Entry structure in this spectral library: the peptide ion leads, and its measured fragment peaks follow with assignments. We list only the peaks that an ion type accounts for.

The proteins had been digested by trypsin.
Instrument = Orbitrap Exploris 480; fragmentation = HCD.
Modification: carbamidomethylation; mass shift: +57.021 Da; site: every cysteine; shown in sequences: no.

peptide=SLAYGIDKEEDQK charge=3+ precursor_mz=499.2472
129.102 ... 48 = y1-H2O
130.086 ... 17 = y1-NH3
136.075 ... 45 = immonium Y
143.117 ... 12 = int. GI-CO
147.112 ... 17 = y1
157.133 ... 5 = int. LA-CO
171.112 ... 5 = int. GI
173.128 ... 100 = a2
183.113 ... 4 = b2-H2O
185.128 ... 4 = int. LA
201.123 ... 25 = b2
207.112 ... 22 = int. AY-CO
235.107 ... 8 = int. AY
244.128 ... 4 = int. DK
244.165 ... 7 = a3
254.149 ... 6 = b3-H2O
257.160 ... 9 = y2-H2O
258.143 ... 14 = y2-NH3
275.171 ... 9 = y2
292.129 ... 9 = int. AYG
531.256 ... 8 = y9++
612.788 ... 6 = y10++
776.375 ... 5 = y6
891.402 ... 11 = y7
1061.508 ... 12 = y9
Certainty: almost certain

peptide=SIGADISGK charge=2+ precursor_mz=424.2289
129.102 ... 76 = y1-H2O
130.086 ... 20 = y1-NH3
147.112 ... 35 = y1
173.128 ... 100 = a2
183.113 ... 6 = b2-H2O
186.124 ... 6 = y2-H2O
201.123 ... 16 = b2
204.134 ... 13 = y2
240.134 ... 9 = b3-H2O
244.093 ... 13 = int. GAD
258.143 ... 8 = b3
291.166 ... 20 = y3
329.182 ... 6 = b4
404.252 ... 7 = y4
647.334 ... 34 = y7
Certainty: almost certain

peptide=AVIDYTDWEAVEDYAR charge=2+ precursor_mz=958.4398
136.075 ... 100 = immonium Y
143.117 ... 64 = a2
159.091 ... 13 = immonium W
171.112 ... 78 = b2
175.118 ... 38 = y1
185.163 ... 10 = int. VI-CO
201.085 ... 10 = int. EA
201.123 ... 13 = int. ID-CO
213.159 ... 12 = int. VI
229.118 ... 22 = int. ID
246.155 ... 9 = y2
251.102 ... 13 = int. DY-CO
279.095 ... 9 = int. DY
284.192 ... 20 = b3
350.134 ... 11 = int. DYA
380.142 ... 9 = int. DYT
392.180 ... 9 = int. IDY
399.223 ... 27 = b4
409.217 ... 39 = y3
524.243 ... 18 = y4
653.287 ... 27 = y5
752.355 ... 25 = y6
760.353 ... 10 = b7-H2O
823.386 ... 52 = y7
952.431 ... 47 = y8
1138.507 ... 59 = y9
1253.531 ... 56 = y10
1354.584 ... 77 = y11
1517.642 ... 33 = y12
1632.671 ... 54 = y13
1745.743 ... 20 = y14
Certainty: almost certain